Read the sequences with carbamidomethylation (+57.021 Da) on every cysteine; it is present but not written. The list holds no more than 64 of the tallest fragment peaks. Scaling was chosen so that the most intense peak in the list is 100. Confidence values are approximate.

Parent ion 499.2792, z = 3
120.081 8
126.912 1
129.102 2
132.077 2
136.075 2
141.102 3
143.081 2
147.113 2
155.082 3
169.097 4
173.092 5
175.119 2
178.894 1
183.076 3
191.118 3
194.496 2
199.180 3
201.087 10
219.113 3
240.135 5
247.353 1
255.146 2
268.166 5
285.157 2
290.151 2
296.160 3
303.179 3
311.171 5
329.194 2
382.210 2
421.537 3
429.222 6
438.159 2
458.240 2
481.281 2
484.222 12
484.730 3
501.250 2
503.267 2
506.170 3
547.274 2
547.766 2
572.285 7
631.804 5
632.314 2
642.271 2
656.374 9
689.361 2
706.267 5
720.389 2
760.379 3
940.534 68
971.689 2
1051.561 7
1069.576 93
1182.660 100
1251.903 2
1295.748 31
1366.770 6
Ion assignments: 175.119 -> y1; 656.374 -> y6; 940.534 -> y9; 1069.576 -> y10; 1182.660 -> y11; 1295.748 -> y12; 1366.770 -> y13; 201.087 -> b2; 255.146 -> y2-17; 1051.561 -> y10-18; 183.076 -> b2-18; 296.160 -> b3-18; 173.092 -> a2
Matches:
* EAILEGARPSLSPR - 99%
Formula: C64H110N20O21 | Calculated monoisotopic mass: 1494.8154 Da | Precursor error: +0.2 ppm | Cleavages seen: 7 of 13 | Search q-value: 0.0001 | Neutral mass: 1494.816 Da | Order not fixed by the main ion series: G6-R8, P9-P13

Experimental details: The study's record names Spodoptera frugiperda and Trichoplusia ni. Conditions of this sample: strain: High Five; material: cells; extract: tryptic peptides, high pH reversed-phase prefractionated; method: MaxQuant Andromeda peak list, HCD FTMS. Digestion was done with trypsin. Multiply charged fragments may be listed at their singly charged m/z, since the data were charge-deconvoluted.